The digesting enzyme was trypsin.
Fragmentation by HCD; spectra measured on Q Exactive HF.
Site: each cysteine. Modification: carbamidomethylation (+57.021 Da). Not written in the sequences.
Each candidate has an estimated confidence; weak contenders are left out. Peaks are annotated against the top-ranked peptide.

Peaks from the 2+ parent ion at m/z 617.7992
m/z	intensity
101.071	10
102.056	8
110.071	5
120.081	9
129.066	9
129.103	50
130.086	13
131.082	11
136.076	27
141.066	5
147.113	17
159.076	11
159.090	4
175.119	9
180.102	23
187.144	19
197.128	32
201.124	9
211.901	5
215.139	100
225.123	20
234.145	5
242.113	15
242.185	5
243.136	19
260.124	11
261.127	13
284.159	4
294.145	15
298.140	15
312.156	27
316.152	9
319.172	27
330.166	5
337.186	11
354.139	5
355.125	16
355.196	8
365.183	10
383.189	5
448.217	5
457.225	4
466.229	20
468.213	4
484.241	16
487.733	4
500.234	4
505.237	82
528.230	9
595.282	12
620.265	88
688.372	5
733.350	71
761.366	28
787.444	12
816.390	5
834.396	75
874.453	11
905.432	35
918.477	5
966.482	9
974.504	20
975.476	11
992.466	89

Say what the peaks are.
{"175.119": "y1 +R", "319.172": "y3 +GS", "448.217": "y4 +E", "505.237": "y5 +G", "620.265": "y6 +D", "733.350": "y7 +I", "834.396": "y8 +T", "905.432": "y9 +A", "992.466": "y10 +S", "243.136": "b2 +EL", "330.166": "b3 +S", "816.390": "y8-H2O", "487.733": "y10-H2O++", "225.123": "b2-H2O", "312.156": "b3-H2O", "383.189": "b4-H2O", "484.241": "b5-H2O", "102.056": "a1", "215.139": "a2", "131.082": "internal SA-CO", "141.066": "internal SA-H2O", "159.076": "internal SA", "201.124": "internal LS", "242.113": "internal SAT-H2O", "260.124": "internal SAT"}

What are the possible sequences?
ELSATIDGEGSR
ID confidence: 99%

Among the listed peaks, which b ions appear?
b2 and b3.